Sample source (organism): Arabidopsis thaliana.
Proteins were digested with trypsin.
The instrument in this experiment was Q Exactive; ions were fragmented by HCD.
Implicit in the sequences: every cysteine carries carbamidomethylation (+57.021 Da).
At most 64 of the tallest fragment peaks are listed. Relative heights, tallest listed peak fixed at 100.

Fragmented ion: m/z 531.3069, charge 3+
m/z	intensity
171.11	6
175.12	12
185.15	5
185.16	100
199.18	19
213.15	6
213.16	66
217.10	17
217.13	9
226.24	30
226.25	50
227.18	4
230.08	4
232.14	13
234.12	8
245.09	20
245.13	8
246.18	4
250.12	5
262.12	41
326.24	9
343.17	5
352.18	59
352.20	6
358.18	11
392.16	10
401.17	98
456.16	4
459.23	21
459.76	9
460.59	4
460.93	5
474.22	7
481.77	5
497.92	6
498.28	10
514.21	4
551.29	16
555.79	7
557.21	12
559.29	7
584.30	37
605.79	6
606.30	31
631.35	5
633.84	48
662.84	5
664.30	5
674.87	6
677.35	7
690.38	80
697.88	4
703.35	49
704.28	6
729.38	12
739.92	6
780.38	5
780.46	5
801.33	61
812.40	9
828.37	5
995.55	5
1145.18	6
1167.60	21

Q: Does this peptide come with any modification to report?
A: No, none.

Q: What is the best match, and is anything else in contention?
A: LVIVGDGGTGKTTFVK (99%)

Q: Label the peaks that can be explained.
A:
a2 185.16
b2 213.16
int. GDG 230.08
y2 246.18
b3 326.24
y14+++ 460.59
y14+++ isotope 460.93
y10++ 498.28
y11++ 555.79
y12++ 584.30
y13++ 633.84
y14++ 690.38
y15++ 739.92
y7 780.46
y10 995.55
y12 1167.60